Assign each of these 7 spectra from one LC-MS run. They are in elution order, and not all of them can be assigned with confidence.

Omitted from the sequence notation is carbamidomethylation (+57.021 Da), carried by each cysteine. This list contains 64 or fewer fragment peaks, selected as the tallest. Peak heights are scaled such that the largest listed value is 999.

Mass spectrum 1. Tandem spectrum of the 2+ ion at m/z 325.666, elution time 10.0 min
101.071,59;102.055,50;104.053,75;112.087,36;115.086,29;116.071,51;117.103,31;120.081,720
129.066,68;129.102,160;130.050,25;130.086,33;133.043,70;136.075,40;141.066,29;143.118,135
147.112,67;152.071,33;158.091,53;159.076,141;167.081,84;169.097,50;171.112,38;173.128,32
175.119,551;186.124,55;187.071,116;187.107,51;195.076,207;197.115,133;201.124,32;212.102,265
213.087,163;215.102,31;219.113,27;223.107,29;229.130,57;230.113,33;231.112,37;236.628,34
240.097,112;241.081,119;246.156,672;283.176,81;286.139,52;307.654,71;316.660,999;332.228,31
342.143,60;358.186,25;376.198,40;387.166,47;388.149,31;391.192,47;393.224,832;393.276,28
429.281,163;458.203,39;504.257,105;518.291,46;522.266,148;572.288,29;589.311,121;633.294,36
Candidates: unassigned
Precursor neutral mass: 649.317 Da

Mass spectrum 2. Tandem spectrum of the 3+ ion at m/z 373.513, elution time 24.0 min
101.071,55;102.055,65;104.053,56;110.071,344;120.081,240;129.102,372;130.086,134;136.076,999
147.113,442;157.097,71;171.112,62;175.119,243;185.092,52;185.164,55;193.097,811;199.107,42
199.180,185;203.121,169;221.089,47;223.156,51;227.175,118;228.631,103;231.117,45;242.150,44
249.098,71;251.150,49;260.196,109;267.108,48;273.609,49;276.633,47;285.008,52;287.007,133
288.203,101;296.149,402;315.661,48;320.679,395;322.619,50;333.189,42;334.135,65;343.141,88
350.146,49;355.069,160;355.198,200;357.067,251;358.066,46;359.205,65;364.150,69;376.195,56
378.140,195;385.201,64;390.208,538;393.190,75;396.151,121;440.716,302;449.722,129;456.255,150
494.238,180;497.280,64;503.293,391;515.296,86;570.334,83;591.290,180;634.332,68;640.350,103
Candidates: no peptide assigned
Precursor neutral mass: 1117.517 Da

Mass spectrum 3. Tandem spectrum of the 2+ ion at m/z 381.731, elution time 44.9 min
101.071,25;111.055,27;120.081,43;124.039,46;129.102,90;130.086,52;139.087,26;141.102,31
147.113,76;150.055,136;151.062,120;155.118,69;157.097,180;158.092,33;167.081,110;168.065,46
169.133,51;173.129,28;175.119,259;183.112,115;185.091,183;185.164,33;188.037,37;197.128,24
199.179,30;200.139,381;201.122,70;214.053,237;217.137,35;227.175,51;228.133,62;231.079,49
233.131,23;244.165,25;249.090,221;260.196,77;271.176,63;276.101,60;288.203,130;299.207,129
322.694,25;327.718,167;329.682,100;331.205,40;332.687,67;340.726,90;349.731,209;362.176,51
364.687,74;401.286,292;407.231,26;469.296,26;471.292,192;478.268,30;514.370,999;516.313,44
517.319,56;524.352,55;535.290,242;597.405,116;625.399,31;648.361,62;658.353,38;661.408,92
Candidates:
- KVAGM[Oxidation]LK | favoured, 70%
- ISSSVIR isolated at M+1 | outside chance, 5%
Another sequence also explains some of the peaks.
Precursor neutral mass: 761.447 Da
Fragment matches (first sequence): [(535.29, "y5"), (349.73, "parent-CH4SO++"), (471.29, "y5-CH4SO"), (299.21, "b3"), (129.10, "y1-H2O"), (260.20, "y2"), (147.11, "y1"), (130.09, "y1-NH3"), (407.23, "y3")]

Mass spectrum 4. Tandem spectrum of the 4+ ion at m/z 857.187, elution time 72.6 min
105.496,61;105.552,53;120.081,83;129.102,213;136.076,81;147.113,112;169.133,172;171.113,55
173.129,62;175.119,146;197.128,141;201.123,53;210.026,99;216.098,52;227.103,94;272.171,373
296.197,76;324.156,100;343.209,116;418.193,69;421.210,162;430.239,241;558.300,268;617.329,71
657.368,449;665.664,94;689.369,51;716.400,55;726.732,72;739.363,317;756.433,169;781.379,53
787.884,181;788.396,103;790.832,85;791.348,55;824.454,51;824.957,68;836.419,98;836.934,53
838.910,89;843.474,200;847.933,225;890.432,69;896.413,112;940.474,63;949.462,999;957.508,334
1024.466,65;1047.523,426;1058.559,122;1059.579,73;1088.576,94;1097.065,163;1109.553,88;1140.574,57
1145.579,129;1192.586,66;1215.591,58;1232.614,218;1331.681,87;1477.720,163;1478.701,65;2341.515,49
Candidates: no peptide assigned
Precursor neutral mass: 3424.719 Da

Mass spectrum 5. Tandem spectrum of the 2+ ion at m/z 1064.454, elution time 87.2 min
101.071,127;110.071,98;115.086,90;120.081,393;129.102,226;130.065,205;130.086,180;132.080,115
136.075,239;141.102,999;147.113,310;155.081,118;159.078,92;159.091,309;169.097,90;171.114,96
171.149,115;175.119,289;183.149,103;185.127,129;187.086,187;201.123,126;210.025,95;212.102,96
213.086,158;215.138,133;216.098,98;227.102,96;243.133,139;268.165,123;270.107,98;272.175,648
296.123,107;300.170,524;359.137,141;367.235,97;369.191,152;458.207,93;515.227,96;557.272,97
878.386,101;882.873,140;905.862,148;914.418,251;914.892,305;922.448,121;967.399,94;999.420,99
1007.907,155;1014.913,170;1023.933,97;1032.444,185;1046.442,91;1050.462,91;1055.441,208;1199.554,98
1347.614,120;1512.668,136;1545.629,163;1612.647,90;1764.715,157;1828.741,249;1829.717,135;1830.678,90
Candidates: unidentified
Precursor neutral mass: 2126.893 Da

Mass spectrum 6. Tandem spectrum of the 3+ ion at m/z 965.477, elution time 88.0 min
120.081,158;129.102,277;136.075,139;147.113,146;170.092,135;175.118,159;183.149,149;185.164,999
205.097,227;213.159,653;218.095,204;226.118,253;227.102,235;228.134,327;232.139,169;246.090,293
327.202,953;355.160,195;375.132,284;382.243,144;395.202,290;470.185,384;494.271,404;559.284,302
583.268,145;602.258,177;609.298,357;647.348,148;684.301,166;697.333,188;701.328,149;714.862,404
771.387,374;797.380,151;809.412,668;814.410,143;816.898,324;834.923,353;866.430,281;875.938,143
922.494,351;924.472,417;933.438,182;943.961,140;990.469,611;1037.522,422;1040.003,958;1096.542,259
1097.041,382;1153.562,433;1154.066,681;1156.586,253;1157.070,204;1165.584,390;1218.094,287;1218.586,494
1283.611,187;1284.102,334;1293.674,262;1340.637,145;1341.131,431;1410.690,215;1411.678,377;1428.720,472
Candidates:
- GLVTM[Oxidation]QGDTAGATRVSAPPLFSCTRER | uncertain, 55%
Precursor neutral mass: 2893.409 Da
Fragment matches: [(990.47, "b10"), (1218.59, "b24++ isotope"), (924.47, "y16++"), (1165.58, "y9"), (1097.04, "y20++ isotope"), (816.90, "b17++"), (1218.09, "b24++"), (1096.54, "y20++"), (1410.69, "y26-NH3++"), (175.12, "y1"), (120.08, "immonium F")]

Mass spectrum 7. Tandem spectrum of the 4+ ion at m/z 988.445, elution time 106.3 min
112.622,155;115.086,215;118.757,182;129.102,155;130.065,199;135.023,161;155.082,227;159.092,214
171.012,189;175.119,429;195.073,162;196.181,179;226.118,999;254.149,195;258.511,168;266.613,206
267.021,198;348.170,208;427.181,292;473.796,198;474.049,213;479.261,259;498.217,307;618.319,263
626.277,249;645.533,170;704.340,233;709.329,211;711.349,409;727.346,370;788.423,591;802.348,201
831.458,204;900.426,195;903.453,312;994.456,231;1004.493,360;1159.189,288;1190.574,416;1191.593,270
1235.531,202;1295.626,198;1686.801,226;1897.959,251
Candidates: none found
Precursor neutral mass: 3949.751 Da

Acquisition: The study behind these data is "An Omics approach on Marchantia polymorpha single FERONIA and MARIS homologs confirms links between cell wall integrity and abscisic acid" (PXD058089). Source organism: Marchantia polymorpha. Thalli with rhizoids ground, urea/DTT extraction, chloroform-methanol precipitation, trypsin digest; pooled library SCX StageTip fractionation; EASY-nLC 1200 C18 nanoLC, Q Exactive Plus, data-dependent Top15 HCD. Recorded for this sample: run type: fraction series; material: thallus with rhizoids; pooled conditions: Tak-1, Tak-2, Mpfer-1, Mpmri-1; extract: strong cation exchange fractionation; fraction: SCX fraction 7. Digestion was done with trypsin. Spectra were recorded on Q Exactive Plus using HCD fragmentation.